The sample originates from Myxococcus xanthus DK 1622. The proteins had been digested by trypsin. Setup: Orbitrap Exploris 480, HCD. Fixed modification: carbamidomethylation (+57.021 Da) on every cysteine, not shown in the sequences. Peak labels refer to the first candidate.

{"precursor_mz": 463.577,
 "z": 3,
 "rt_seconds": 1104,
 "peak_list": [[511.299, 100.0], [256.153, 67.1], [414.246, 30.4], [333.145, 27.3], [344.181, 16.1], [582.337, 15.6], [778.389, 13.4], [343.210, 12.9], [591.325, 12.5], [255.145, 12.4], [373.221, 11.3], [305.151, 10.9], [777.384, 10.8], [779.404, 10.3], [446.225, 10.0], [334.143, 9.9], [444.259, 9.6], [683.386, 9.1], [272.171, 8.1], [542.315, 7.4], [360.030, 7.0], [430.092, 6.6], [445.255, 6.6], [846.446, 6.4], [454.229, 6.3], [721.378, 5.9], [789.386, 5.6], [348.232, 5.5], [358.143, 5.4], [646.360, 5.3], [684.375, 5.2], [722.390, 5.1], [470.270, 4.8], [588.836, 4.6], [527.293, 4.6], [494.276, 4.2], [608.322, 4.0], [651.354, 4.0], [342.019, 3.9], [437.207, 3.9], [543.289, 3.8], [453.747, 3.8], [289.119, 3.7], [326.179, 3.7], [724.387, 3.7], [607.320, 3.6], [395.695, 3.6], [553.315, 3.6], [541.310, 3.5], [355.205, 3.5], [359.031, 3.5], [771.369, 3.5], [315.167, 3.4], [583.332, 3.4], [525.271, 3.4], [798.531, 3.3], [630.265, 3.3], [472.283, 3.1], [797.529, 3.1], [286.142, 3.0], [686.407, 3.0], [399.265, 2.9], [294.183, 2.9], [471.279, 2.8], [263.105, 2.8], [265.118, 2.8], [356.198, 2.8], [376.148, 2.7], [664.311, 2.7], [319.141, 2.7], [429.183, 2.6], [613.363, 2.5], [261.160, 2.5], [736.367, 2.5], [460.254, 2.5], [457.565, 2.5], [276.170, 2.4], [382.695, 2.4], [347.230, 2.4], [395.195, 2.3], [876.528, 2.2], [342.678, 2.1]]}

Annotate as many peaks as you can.
272.171 -> y2; 343.210 -> y3; 414.246 -> y4; 511.299 -> y5; 256.153 -> y5^2; 582.337 -> y6; 683.386 -> y7; 846.446 -> y8; 315.167 -> b4; 255.145 -> y2-NH3; 326.179 -> y3-NH3; 494.276 -> y5-NH3; 607.320 -> y12-NH3^2; 525.271 -> b6-H2O; 789.386 -> b8-H2O; 265.118 -> int. YT; 286.142 -> int. GVE

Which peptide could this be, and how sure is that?
- ASVGVEYTAPAAPR - 0.99

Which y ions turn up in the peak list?
y2, y3, y4, y5, y6, y7 and y8.

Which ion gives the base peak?
The ion y5 accounts for m/z 511.299: the last 5 residues (PAAPR), charge 1+.